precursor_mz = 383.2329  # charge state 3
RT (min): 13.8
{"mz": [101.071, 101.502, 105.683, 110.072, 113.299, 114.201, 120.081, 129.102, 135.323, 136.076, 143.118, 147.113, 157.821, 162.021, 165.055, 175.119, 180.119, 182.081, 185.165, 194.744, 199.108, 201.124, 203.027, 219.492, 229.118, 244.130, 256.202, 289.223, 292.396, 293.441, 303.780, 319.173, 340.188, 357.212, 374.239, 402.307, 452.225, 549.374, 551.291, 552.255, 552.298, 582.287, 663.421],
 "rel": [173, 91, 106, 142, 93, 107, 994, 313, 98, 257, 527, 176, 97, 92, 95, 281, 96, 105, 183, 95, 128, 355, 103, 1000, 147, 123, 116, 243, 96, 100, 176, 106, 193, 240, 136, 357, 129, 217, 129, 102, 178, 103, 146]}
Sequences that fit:
1. KDLQNFLK(me)K (0.80)
2. KDLQNFLKK(me) (0.10)
Same sequence; the site is what is uncertain.
Taxon: Homo sapiens
Peak labels (top candidate): immonium F 120.081 | y3 402.307 | y1-H2O 129.102 | y2 289.223 | b3 357.212 | y4 549.374 | b3-NH3 340.188 | y1 147.113 | immonium Q 101.071 | y5 663.421 | b2 244.130 | b5-NH3 582.287

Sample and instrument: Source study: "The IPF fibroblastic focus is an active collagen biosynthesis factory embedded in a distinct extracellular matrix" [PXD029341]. Biological source: Homo sapiens. Sample conditions: material: lung tissue, laser capture microdissected; clinical group: idiopathic pulmonary fibrosis. Protease used: trypsin. Instrument used: Q Exactive HF. Fragmentation used: HCD.